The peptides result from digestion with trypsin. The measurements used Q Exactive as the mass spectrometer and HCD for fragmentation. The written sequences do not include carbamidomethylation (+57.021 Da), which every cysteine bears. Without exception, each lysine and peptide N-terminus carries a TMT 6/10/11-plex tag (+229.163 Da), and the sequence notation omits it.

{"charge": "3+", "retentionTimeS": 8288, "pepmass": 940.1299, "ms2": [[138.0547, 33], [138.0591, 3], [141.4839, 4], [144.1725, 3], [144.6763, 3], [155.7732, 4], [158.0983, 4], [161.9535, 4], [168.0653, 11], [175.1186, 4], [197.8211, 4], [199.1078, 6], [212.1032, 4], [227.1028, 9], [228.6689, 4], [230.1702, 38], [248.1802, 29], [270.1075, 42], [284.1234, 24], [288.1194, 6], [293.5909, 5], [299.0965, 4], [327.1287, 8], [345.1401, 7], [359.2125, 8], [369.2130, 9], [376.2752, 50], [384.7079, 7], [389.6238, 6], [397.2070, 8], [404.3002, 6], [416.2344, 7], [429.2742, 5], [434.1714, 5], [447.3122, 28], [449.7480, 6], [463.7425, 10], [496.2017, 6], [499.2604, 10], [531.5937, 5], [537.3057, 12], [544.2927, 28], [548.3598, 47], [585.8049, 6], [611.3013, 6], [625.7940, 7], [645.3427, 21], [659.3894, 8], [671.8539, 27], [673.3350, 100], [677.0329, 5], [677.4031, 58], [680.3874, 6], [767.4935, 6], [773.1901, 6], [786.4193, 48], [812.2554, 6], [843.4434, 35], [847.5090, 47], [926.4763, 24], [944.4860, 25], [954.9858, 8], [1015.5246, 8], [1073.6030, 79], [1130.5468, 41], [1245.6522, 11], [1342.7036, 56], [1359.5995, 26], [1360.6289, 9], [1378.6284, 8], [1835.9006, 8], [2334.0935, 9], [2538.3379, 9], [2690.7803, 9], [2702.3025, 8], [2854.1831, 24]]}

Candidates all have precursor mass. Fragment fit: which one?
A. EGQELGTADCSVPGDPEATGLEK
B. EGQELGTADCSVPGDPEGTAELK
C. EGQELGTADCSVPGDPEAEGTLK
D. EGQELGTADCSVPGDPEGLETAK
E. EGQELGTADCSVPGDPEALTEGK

D, which is EGQELGTADCSVPGDPEGLETAK.

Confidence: 0.99
Ions assigned:
673.3350	b4
1073.6030	y8
677.4031	y4
1342.7036	y11
376.2752	y1
786.4193	b5
847.5090	y6
548.3598	y3
270.1075	internal-PGD
1130.5468	b9
230.1702	intact tag
843.4434	b6
544.2927	b3
447.3122	y2
671.8539	y11^2
1359.5995	b11-H2O
944.4860	b7
284.1234	internal-PEG
926.4763	b7-H2O
645.3427	a4
537.3057	y8^2
1245.6522	y10
227.1028	internal-PE
359.2125	b1
397.2070	internal-PEGL
659.3894	y4-H2O
1015.5246	b8
416.2344	b2
345.1401	internal-GTAD
496.2017	internal-PGDPE
199.1078	internal-PE-CO
288.1194	internal-TAD